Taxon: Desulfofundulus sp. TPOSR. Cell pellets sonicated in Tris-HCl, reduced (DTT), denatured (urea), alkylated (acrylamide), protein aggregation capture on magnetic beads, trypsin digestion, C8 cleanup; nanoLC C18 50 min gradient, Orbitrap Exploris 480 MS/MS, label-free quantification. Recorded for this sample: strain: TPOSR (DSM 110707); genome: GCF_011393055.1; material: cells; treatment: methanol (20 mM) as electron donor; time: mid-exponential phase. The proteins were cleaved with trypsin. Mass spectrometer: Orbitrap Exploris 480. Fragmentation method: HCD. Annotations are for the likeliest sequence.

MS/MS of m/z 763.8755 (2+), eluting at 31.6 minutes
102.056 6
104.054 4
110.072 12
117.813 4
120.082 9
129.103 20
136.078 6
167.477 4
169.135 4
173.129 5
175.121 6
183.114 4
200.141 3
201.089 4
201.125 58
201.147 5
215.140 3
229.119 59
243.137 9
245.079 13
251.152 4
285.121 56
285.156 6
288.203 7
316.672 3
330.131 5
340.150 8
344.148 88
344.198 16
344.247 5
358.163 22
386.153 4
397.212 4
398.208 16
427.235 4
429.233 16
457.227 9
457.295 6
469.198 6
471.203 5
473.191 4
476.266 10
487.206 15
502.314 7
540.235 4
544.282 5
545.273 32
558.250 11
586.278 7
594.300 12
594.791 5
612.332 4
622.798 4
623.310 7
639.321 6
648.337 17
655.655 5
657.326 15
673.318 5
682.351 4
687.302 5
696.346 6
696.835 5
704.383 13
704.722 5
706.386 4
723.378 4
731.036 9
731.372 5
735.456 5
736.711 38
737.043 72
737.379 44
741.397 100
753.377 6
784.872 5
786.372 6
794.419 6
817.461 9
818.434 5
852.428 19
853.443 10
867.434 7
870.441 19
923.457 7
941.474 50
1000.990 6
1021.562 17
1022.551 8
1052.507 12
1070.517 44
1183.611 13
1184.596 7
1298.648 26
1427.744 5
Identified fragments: 285.121 -> y2 +HE, 398.208 -> y3 +I, 545.273 -> y4 +F, 741.397 -> y6 +PV, 870.441 -> y7 +E, 941.474 -> y8 +A, 1070.517 -> y9 +E, 1183.611 -> y10 +L, 1298.648 -> y11 +D, 229.119 -> b2 +VE, 344.148 -> b3 +D, 457.227 -> b4 +L, 586.278 -> b5 +E, 723.378 -> y6-H2O, 852.428 -> y7-H2O, 923.457 -> y8-H2O, 1052.507 -> y9-H2O, 201.125 -> a2, 201.089 -> int. EA, 215.140 -> int. LE-CO, 243.137 -> int. LE, 245.079 -> int. ED, 251.152 -> int. IH, 330.131 -> int. EAE, 340.150 -> int. EDL-H2O, 344.198 -> int. PVF, 358.163 -> int. EDL, 397.212 -> int. AEPV, 487.206 -> int. EDLE, 102.056 -> imm. E, 110.072 -> imm. H, 120.082 -> imm. F
Possible sequences:
#1 VEDLEAEPVFIHE	99%
Modified residues: none
Calculated mass: 1525.7300 Da
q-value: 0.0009
Measured neutral mass: 1525.736 Da
Cleavage: one end was not made by the enzyme